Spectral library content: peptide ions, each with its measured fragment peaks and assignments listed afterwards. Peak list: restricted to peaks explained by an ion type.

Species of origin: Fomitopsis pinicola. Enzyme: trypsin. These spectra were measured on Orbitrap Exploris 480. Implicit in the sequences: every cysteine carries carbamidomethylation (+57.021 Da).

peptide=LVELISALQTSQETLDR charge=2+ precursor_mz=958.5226
175.119 45 y1
185.164 39 a2
342.199 95 b3
455.287 22 b4
949.469 36 y8
1077.514 37 y9
1190.595 58 y10
1261.641 37 y11
1348.671 100 y12
Match confidence: confident, 99%

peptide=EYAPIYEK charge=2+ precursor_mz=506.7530
129.102 44 y1-H2O
130.087 18 y1-NH3
136.076 78 Y immonium
147.113 43 y1
169.098 11 internal AP
183.149 42 internal PI-CO
211.144 40 internal PI
258.144 21 y2-H2O
265.118 83 a2
275.103 18 b2-H2O
276.157 20 y2
293.114 23 b2
325.180 78 y5(2+)
346.137 7 b3-H2O
374.208 17 internal PIY
439.218 65 y3
552.304 29 y4
574.287 8 b5
649.354 100 y5
720.393 38 y6
Match confidence: confident, 99%